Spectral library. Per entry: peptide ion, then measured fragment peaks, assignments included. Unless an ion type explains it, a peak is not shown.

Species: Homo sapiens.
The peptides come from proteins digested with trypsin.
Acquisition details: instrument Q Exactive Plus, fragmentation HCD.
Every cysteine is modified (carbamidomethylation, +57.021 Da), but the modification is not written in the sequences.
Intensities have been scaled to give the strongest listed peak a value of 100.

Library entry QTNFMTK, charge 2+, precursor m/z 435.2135
74.061(28) [T immonium]
84.045(54) [Q-NH3 immonium]
84.081(52) [K-NH3 immonium]
87.056(20) [N immonium]
101.071(33) [a(1)+]
101.108(3) [K immonium]
104.053(33) [M immonium]
120.081(41) [F immonium]
129.102(67) [y(1)-H2O+]
130.086(45) [y(1)-NH3+]
147.113(82) [y(1)+]
212.103(5) [b(2)-H2O+]
213.087(16) [b(2)-NH3+]
230.113(5) [b(2)+]
230.149(27) [y(2)-H2O+]
234.123(4) [internal-NF-CO]
248.160(100) [y(2)+]
262.119(5) [internal-NF]
326.146(5) [b(3)-H2O+]
327.129(21) [b(3)-NH3+]
361.188(4) [y(3)-H2O+]
363.165(5) [internal-TNF]
379.201(40) [y(3)+]
426.208(62) [parent-H2O++]
473.214(24) [b(4)-H2O+]
474.204(14) [b(4)-NH3+]
494.204(4) [internal-TNFM]
526.266(17) [y(4)+]
604.249(14) [b(5)-H2O+]
623.285(5) [y(5)-NH3+]
640.307(17) [y(5)+]
Probability correct: 99%

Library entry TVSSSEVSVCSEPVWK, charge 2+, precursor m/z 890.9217
129.102(8) [y(1)-H2O+]
147.113(8) [y(1)+]
173.128(100) [a(2)+]
201.123(58) [b(2)+]
333.192(27) [y(2)+]
357.175(7) [b(4)-H2O+]
391.145(10) [internal-SSSE]
529.312(60) [y(4)+]
745.390(10) [y(6)+]
905.413(22) [y(7)+]
1004.482(10) [y(8)+]
1091.515(46) [y(9)+]
1190.587(12) [y(10)+]
1406.655(9) [y(12)+]
1580.739(12) [y(14)+]
Probability correct: 99%

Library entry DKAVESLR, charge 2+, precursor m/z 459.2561
72.081(9) [V immonium]
84.045(3) [E-H2O immonium]
84.081(32) [K-NH3 immonium]
86.097(73) [L/I immonium]
88.040(2) [a(1)+]
102.055(9) [E immonium]
158.092(2) [y(1)-NH3+]
171.112(2) [internal-AV]
175.119(16) [y(1)+]
183.113(2) [internal-SL-H2O]
199.108(2) [b(4)-NH3++]
200.139(2) [internal-KA]
201.123(3) [internal-SL]
226.118(39) [b(2)-H2O+]
227.102(6) [b(2)-NH3+]
229.117(2) [internal-VE]
244.129(22) [b(2)+]
297.155(14) [b(3)-H2O+]
298.140(2) [b(3)-NH3+]
315.167(16) [b(3)+]
358.208(2) [y(3)-NH3+]
375.234(13) [y(3)+]
401.741(18) [y(7)++]
450.250(8) [parent-H2O++]
450.744(9) [parent-NH3++]
504.277(30) [y(4)+]
603.346(44) [y(5)+]
674.382(100) [y(6)+]
Probability correct: 99%

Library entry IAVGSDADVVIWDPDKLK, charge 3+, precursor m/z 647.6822
143.118(20) [internal-AV-CO]
147.114(11) [y(1)+]
157.097(6) [internal-VG]
157.133(70) [a(2)+]
159.092(19) [W immonium]
171.113(6) [internal-AV]
185.128(100) [b(2)+]
260.088(7) [internal-GSD]
260.196(4) [y(2)+]
284.197(6) [b(3)+]
286.139(5) [internal-ADV]
302.098(7) [internal-DAD]
331.123(6) [internal-GSDA]
341.181(20) [internal-PDK]
359.154(5) [internal-VGSD]
388.292(15) [y(3)+]
389.130(5) [internal-SDAD]
401.167(6) [internal-DADV]
454.264(8) [internal-PDKL]
557.323(5) [y(9)++]
600.371(95) [y(5)+]
715.403(26) [y(6)+]
729.340(7) [b(8)+]
757.387(5) [y(13)++]
800.918(6) [y(14)++]
829.420(38) [y(15)++]
878.958(21) [y(16)++]
901.476(62) [y(7)+]
914.484(13) [y(17)++]
1014.564(72) [y(8)+]
1113.630(61) [y(9)+]
1212.703(8) [y(10)+]
1327.713(19) [y(11)+]
Probability correct: 99%